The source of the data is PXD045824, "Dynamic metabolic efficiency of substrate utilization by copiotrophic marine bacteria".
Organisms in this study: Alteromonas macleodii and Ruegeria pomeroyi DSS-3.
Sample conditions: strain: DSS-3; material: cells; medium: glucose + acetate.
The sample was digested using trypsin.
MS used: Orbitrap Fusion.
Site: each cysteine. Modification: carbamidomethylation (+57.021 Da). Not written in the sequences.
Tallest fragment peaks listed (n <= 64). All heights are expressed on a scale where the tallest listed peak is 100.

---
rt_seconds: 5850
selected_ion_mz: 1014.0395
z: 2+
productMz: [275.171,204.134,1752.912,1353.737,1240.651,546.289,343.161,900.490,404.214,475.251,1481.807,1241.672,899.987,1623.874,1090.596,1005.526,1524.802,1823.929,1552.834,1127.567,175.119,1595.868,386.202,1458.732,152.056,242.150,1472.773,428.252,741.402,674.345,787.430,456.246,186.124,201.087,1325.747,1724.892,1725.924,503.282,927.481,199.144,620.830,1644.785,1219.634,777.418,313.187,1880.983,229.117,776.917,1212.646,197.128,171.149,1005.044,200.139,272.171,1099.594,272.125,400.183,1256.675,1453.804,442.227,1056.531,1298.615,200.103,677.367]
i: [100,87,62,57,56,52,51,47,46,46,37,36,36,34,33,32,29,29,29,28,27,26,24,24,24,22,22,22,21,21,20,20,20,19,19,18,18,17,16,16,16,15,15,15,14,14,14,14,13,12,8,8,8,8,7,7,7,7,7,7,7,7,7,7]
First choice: LDNLVSEREALLQAAEAGK
Assignment confidence: confident
Competing matches: none close
Modifications: none
Formula: C86H147N25O31
Monoisotopic mass: 2026.0695 Da
Explained intensity: 77%
Bond coverage: 15 of 18
Taxon: Ruegeria pomeroyi
Observed mass: 2026.064 Da
Fragment assignments: y2 (204.134); y3 (275.171); y4 (404.214); y5 (475.251); y6 (546.289); y7 (674.345); y8 (787.430); y14 (1472.773); y17²⁺ (899.987); b2 (229.117); b3 (343.161); b4 (456.246); b8 (927.481); b9 (1056.531); b10 (1127.567); b11 (1240.651); b11²⁺ (620.830); b12 (1353.737); b12²⁺ (677.367); b13 (1481.807); b13²⁺ (741.402); b14 (1552.834); b14²⁺ (776.917); b15 (1623.874); b16 (1752.912); b18 (1880.983); y2-H2O (186.124); y4-H2O (386.202); y15-H2O²⁺ (777.418); a4 (428.252); a12 (1325.747); a13 (1453.804); a15 (1595.868); prec-H2O²⁺ (1005.044); prec-NH3²⁺ (1005.526); int QA (200.103); int EA (201.087); int LQ (242.150); int AAE (272.125); int LQA (313.187); int QAAE (400.183); int DNLV (442.227); y17²⁺ iso1 (900.490)